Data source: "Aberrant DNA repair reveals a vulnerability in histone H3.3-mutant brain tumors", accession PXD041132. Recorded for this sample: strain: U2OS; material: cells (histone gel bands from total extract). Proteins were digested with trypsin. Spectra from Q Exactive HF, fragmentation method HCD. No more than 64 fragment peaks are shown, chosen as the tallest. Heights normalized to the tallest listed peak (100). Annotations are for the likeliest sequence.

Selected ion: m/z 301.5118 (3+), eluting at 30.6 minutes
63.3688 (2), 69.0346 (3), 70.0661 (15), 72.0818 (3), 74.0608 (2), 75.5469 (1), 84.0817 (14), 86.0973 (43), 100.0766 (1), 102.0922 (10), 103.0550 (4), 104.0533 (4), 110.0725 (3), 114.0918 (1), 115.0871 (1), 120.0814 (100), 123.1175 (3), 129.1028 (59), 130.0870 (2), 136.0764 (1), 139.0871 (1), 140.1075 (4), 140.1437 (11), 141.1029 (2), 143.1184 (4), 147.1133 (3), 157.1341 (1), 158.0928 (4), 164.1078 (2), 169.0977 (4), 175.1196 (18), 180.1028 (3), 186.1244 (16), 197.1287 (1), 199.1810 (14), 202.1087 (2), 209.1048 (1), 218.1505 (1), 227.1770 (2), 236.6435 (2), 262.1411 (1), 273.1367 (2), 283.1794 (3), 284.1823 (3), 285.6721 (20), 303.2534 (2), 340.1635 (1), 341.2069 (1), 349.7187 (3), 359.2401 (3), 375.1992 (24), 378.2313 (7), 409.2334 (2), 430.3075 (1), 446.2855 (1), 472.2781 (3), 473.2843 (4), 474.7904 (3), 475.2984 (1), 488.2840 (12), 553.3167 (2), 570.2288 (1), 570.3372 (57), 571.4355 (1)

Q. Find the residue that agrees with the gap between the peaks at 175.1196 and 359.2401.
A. gap=184.1205; residue=lysine (K) with propionylation; residue mass=184.1212

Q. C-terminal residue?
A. Arginine (R).

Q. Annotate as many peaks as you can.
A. 175.1196 [y1 +R] | 359.2401 [y2 +K[+56.0262]] | 473.2843 [y3 +N] | 570.3372 [y4 +P] | 285.6721 [y4(2+)] | 349.7187 [y5(2+) +K] | 378.2313 [y6(2+) +G] | 158.0928 [y1-17] | 341.2069 [y5-17(2+)] | 186.1244 [internal GK] | 283.1794 [internal GKP] | 70.0661 [imm. P] | 84.0817 [imm. K-17] | 120.0814 [imm. F]

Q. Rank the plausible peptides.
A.
* FGKPNK[+56.0262]R (confidence 90%)

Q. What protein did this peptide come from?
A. Hepatoma-derived growth factor (HDGF, P51858), residues 73 to 79; the same sequence is also encoded elsewhere (other genes: 1).

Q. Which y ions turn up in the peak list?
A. y1, y2, y3, y4, y5 and y6.